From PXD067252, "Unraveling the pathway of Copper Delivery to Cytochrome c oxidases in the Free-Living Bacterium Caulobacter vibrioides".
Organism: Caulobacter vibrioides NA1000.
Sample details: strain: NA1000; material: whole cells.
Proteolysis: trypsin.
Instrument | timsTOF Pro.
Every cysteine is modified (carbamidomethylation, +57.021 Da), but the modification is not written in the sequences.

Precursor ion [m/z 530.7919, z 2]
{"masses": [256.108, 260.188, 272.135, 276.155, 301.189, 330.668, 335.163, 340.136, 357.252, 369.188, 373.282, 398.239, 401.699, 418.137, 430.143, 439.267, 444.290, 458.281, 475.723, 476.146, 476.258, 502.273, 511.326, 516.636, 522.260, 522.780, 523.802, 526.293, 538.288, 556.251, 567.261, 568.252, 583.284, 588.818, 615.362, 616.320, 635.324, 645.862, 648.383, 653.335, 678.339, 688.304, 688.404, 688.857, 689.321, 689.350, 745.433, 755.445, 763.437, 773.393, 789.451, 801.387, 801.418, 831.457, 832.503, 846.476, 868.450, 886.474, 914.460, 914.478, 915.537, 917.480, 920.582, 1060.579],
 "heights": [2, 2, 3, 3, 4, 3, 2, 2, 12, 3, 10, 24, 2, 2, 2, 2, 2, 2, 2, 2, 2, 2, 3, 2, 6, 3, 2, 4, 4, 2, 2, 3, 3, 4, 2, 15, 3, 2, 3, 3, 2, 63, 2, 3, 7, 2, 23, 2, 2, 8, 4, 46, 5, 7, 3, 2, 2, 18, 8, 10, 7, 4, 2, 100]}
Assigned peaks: 373.282: y3, 789.451: y7, 272.135: b2, 369.188: b3, 688.304: b6, 801.387: b7, 914.478: b8, 886.474: y8-H2O, 556.251: b5-NH3, 773.393: a7, 1060.579: prec
Best hit: RDPFGDLIK
Match probability: 95%
Could also be: -
Formula: C48H77N13O14 | Cleavages seen: 5 of 8 | Protein match: Non-motile and phage-resistance protein (pleC, P37894) | Residues: 748-756 | Taxon: Caulobacter vibrioides | Observed mass: 1059.569 Da